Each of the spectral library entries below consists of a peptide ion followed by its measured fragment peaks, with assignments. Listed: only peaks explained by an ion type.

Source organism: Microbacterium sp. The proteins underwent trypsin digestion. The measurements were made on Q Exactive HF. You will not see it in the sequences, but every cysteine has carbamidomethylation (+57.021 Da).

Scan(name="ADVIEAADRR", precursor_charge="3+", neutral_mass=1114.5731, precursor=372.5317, m_z=[86.097, 112.087, 159.076, 166.114, 175.119, 185.164, 187.071, 187.108, 213.160, 215.102, 215.140, 243.135, 286.141, 294.664, 331.220, 350.181, 359.187, 415.726, 465.264, 500.254, 522.774, 571.293, 699.354, 700.339], rel=[100, 10, 68, 55, 68, 64, 53, 36, 21, 13, 28, 22, 7, 23, 58, 31, 37, 81, 39, 8, 25, 24, 10, 34], assignment=["imm L/I", "imm R-NH3", "a2", "y2^2", "y1", "internal-VI-CO", "b2", "internal-DV-CO", "internal-VI", "internal-DV", "internal-IE-CO", "internal-IE", "b3", "y5^2", "y2", "y6-H2O^2", "y6^2", "y7^2", "y8^2", "y4-NH3", "y9^2", "y5-NH3", "y6-H2O", "y6-NH3"])
Estimated confidence: 0.99